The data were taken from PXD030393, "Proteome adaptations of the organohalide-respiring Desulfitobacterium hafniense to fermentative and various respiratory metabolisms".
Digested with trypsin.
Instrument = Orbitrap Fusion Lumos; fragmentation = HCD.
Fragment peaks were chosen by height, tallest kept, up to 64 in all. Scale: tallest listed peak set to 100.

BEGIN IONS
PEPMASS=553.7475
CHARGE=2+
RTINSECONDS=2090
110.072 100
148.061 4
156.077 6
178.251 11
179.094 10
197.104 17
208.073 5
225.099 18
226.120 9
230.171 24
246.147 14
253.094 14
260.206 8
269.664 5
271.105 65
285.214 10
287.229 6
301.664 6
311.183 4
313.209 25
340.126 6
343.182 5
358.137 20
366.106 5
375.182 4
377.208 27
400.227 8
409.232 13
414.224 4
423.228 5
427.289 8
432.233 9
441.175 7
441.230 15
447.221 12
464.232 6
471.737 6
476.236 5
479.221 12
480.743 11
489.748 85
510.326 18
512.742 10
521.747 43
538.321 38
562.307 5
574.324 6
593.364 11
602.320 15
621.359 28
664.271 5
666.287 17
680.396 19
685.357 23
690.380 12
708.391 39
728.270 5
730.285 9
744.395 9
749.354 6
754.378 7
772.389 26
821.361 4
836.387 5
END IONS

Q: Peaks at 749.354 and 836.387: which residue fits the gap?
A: The residue matching the gap of 87.033 is serine (S), residue mass 87.032.

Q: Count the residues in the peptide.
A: The peptide has 7 residues.

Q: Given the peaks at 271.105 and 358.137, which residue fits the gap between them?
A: That is a gap of 87.032, so it matches serine (S) (residue mass 87.032).

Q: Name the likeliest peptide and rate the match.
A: {"[TMT6plex]-M[Oxidation]PQM[Oxidation]SHD": "almost certain"}

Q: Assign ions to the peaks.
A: 110.07 H immonium, 230.17 whole tag, 253.09 y2-H2O, 271.11 y2, 340.13 y3-H2O, 358.14 y3, 377.21 b1, 441.18 y4-CH4SO, 521.75 prec-CH4SO++, 538.32 b3-CH4SO, 574.32 a3, 602.32 b3, 666.29 y6-CH4SO, 685.36 b4-CH4SO, 730.29 y6, 749.35 b4, 772.39 b5-CH4SO, 836.39 b5

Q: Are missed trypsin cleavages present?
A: Count: 0.

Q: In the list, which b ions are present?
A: b1, b3, b4 and b5.

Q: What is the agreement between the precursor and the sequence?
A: Using the theoretical m/z of 553.7440, one obtains an error of +6.3 ppm.

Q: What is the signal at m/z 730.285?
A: m/z 730.285 = y6; the last 6 residues (PQMSHD), charge 1+.